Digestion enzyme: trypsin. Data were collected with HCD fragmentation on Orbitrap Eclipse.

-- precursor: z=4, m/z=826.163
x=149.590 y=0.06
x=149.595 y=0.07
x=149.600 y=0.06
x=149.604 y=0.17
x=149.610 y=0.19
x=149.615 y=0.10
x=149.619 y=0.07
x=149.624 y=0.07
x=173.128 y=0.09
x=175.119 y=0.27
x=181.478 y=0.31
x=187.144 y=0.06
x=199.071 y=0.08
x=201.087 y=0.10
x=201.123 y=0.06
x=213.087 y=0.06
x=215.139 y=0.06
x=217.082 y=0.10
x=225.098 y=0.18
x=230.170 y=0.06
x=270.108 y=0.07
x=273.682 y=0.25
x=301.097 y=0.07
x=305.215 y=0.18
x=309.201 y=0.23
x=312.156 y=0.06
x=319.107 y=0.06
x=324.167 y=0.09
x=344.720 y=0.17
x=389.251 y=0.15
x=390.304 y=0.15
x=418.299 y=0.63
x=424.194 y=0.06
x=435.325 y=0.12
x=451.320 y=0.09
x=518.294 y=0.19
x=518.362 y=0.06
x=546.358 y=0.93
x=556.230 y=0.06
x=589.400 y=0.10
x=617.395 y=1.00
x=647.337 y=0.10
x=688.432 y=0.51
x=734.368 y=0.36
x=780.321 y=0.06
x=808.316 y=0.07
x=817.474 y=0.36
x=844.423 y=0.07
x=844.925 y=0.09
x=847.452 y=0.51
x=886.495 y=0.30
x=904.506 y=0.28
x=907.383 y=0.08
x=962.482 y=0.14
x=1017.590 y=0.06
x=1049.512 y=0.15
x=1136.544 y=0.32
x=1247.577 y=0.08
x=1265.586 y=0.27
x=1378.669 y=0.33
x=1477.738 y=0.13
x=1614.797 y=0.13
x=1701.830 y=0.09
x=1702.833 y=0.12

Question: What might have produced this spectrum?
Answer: (tmtpro)-LQAAESLC(cam)SAQHSHVIESSDLSEETIR, 99%

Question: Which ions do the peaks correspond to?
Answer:
173.128  SL-28 internal
175.119  y1
187.144  TI-28 internal
199.071  ES-18 internal
201.087  AE internal
201.123  SL internal
215.139  TI internal
217.082  ES internal
225.098  HS internal
301.097  C(cam)SA-18 internal
305.215  tag ion
319.107  C(cam)SA internal
324.167  SHV internal
389.251  y3
390.304  a1
418.299  b1
424.194  SAQH internal
518.294  y4
518.362  a2
546.358  b2
589.400  a3
617.395  b3
647.337  y5
688.432  b4
734.368  y6
817.474  b5
844.423  b13^2
844.925  b13^2+i
847.452  y7
886.495  b6-18
904.506  b6
962.482  y8
1017.590  b7
1049.512  y9
1136.544  y10
1247.577  y11-18
1265.586  y11
1378.669  y12
1477.738  y13
1614.797  y14
1701.830  y15
1702.833  y15+i

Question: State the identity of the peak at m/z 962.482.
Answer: That's y8 at m/z 962.482, in other words the last 8 residues (DLSEETIR), charge 1+.

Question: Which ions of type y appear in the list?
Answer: y1, y3, y4, y5, y6, y7, y8, y9, y10, y11, y12, y13, y14 and y15.